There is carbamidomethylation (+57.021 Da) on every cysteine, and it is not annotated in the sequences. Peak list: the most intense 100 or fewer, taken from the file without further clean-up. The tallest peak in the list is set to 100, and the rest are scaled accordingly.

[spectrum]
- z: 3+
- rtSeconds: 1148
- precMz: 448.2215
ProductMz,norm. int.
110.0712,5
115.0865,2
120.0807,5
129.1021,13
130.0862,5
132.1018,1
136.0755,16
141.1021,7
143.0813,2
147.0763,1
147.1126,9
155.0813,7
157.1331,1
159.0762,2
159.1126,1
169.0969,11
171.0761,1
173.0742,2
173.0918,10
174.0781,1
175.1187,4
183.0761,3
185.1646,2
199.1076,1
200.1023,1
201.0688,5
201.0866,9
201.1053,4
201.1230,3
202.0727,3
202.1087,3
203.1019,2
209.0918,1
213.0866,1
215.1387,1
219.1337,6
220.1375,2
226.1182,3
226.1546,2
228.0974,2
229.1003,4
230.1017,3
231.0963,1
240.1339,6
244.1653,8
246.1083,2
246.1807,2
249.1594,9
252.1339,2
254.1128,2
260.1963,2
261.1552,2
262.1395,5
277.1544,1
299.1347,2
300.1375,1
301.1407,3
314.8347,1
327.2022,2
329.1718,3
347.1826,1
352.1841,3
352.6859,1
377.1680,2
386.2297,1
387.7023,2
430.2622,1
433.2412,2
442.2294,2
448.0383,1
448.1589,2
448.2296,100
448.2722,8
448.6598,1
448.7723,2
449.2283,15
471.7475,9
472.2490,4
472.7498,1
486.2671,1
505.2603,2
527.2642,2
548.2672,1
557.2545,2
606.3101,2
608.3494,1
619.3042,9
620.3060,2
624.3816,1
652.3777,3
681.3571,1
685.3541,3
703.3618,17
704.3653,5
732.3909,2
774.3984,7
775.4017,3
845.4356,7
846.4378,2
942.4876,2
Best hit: EAAEPAAPTKDDK (secure)
Molecular formula: C56H91N15O23
Monoisotopic mass: 1341.6412 Da
Mass error: +1.1 ppm
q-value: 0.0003
Neutral mass: 1341.643 Da
Termini: one end was not made by the enzyme
Fragment ions: y1 +K 147.1126; y2 +D 262.1395; y3 +D 377.1680; y4 +K 505.2603; y5 +T 606.3101; y6 +P 703.3618; y6++ 352.1841; y7 +A 774.3984; y7++ 387.7023; y8 +A 845.4356; y9 +P 942.4876; y9++ 471.7475; b2 +EA 201.0866; y1-H2O 129.1021; y1-NH3 130.0862; y6-H2O 685.3541; y10-H2O++ 527.2642; b2-H2O 183.0761; b3-H2O 254.1128; a2 173.0918; internal-PAA 240.1339; internal-PTK 327.2022; internal-PTKD 442.2294; internal-PTKDD 557.2545; y6++ iso1 352.6859; y9++ iso1 472.2490; y9++ iso2 472.7498; y6 iso1 704.3653; y7 iso1 775.4017; y8 iso1 846.4378

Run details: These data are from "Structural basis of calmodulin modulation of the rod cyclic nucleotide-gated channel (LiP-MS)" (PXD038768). The sample was taken from Bos taurus. Conditions of this sample: material: rod outer segment membranes. Enzyme used for proteolysis: trypsin. Measured on Orbitrap Exploris 480 (HCD).